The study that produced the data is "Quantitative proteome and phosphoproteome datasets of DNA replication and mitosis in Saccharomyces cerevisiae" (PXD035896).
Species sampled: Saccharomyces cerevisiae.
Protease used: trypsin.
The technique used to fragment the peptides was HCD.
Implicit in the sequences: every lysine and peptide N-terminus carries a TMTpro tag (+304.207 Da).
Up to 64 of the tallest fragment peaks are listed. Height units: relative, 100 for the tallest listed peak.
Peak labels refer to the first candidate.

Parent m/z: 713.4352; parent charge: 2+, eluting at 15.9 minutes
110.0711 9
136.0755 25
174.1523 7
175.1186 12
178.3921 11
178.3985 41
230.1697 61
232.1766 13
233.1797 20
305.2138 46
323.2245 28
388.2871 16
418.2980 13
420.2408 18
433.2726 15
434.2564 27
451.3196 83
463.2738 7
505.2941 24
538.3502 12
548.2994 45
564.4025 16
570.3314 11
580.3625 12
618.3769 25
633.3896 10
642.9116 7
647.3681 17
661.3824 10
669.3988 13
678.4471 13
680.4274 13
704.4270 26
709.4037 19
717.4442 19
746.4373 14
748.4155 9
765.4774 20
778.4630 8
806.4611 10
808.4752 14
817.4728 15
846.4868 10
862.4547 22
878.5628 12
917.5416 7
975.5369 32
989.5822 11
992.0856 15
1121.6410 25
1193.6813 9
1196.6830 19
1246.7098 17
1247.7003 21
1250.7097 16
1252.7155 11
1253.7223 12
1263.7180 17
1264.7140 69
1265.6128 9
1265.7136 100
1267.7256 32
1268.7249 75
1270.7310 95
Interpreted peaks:
y1 451.32
y2 564.40
y3 678.45
y4 765.48
y5 878.56
b1 433.27
b2 548.30
b3 661.38
b4 748.42
b5 862.45
b6 975.54
a3 633.39
parent-H2O++ 704.43
cleaved tag 305.21
Match: QDISNLK
Reliability: 0.99
Formula: C50[13C]14H110N12[15N]4O19; Calculated mass: 1424.8484 Da; Mass error: +5.2 ppm; Backbone bonds with an ion: 6 of 6; Protein: V-type proton ATPase subunit H (VMA13, P41807); Residues: 337-343; Species: Saccharomyces cerevisiae; Neutral mass: 1424.856 Da; Residues whose order the peaks leave open: none